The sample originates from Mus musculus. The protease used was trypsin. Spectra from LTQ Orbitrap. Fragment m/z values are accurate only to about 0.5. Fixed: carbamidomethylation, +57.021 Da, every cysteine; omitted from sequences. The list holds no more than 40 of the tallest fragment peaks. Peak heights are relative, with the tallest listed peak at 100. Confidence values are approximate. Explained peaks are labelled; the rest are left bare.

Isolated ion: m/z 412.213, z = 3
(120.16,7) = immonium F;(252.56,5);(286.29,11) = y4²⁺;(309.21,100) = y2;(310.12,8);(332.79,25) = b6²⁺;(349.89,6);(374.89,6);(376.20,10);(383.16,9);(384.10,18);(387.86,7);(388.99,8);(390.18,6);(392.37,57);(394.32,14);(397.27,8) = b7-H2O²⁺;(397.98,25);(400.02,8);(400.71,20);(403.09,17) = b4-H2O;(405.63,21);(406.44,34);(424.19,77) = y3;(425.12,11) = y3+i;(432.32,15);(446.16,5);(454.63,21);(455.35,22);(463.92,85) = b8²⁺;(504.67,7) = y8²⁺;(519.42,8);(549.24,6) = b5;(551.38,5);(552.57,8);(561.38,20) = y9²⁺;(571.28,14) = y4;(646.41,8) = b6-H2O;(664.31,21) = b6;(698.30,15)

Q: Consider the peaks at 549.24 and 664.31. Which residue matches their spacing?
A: The distance between the peaks is 115.07, which fits the residue mass of aspartate (D), 115.03.

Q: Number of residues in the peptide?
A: It has 10 residues.

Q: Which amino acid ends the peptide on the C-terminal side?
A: Arginine, symbol R.

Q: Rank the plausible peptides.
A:
#1 IIHGQDFDQR(+6.02) (prob. 0.99)

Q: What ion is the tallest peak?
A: m/z 309.21 = y2; the last 2 residues (QR), charge 1+.

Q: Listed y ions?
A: y2, y3, y4, y8 and y9.

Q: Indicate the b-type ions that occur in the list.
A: b5, b6 and b8.

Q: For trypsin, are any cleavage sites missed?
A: Missed cleavages: none.